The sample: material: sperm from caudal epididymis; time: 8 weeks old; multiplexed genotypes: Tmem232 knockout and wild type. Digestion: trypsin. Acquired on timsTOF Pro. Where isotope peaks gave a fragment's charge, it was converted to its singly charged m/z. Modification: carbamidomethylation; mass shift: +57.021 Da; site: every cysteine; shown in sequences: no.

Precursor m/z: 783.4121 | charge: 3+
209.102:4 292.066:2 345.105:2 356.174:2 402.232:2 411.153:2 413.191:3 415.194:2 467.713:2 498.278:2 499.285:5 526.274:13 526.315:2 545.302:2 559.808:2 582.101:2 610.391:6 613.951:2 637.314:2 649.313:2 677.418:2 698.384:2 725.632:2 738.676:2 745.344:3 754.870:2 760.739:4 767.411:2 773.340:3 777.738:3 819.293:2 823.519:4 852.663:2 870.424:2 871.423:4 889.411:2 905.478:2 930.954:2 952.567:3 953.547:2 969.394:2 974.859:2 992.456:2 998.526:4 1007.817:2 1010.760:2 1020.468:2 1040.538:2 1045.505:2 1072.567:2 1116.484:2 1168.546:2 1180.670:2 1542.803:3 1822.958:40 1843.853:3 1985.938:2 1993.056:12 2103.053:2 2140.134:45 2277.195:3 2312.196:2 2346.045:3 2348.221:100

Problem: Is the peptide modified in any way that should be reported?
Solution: No.

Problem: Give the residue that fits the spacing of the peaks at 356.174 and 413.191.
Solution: Gap: 57.017 | Match: glycine (G) | Residue mass: 57.021

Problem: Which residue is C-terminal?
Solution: K = lysine.

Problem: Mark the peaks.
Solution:
610.391  y(6)
823.519  y(8) +GR
952.567  y(9) +E
526.315  y(10)++ +V
1180.670  y(11) +E
1822.958  y(17)
1993.056  y(19) +GL
2140.134  y(20) +F
2277.195  y(21) +H
209.102  b(2) +AH
356.174  b(3) +F
413.191  b(4) +G
526.274  b(5) +L
1168.546  b(11)
649.313  b(12)++ +E
2103.053  b(20)
777.738  p-NH3+++
2348.221  p

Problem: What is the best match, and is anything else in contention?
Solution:
1. AHFGLPSVETEEVEGRPPIGVK, 0.99